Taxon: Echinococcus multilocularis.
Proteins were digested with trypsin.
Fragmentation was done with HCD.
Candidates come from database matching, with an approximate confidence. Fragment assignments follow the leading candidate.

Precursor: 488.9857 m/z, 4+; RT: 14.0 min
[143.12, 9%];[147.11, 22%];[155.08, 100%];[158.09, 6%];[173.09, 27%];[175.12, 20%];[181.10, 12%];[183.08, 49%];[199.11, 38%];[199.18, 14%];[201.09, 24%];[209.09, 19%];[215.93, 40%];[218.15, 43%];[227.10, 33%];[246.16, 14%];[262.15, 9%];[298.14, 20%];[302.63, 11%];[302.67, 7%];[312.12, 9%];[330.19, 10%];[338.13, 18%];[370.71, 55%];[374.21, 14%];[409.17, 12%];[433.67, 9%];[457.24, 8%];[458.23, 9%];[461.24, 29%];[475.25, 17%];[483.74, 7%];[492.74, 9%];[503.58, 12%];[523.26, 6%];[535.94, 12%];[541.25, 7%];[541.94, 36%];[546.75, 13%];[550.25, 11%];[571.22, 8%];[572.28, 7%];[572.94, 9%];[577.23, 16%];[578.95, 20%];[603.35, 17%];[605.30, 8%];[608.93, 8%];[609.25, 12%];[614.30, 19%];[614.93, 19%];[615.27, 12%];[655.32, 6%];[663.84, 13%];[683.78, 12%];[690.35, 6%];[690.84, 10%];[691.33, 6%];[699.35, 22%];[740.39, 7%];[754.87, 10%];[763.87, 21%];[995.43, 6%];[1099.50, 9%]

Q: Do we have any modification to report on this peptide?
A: Nope.

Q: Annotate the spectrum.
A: [(147.11, "y(1)"), (218.15, "y(2)"), (475.25, "y(4)"), (603.35, "y(5)"), (370.71, "y(6)^2+"), (492.74, "y(8)^2+"), (1099.50, "y(9)"), (550.25, "y(9)^2+"), (614.30, "y(10)^2+"), (663.84, "y(11)^2+"), (699.35, "y(12)^2+"), (763.87, "y(13)^2+"), (541.94, "y(14)^3+"), (201.09, "b(2)"), (457.24, "y(4)-H2O"), (458.23, "y(4)-NH3"), (483.74, "y(8)-H2O^2+"), (541.25, "y(9)-H2O^2+"), (605.30, "y(10)-H2O^2+"), (655.32, "y(11)-NH3^2+"), (690.35, "y(12)-H2O^2+"), (690.84, "y(12)-NH3^2+"), (754.87, "y(13)-H2O^2+"), (183.08, "b(2)-H2O"), (312.12, "b(3)-H2O"), (409.17, "b(4)-H2O"), (609.25, "b(6)-H2O"), (173.09, "a(2)"), (199.11, "int. EP-CO"), (209.09, "int. EP-H2O"), (227.10, "int. EP"), (298.14, "int. AEP"), (523.26, "int. HKQE")]

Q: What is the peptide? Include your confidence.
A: EAEPEAVKDEDHKQEAK, 0.99

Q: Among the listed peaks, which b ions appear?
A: b2.

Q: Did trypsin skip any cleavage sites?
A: After K8 and K13; 2 in total.

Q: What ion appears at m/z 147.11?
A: m/z 147.11 is y(1): the last residue (K), charge 1+.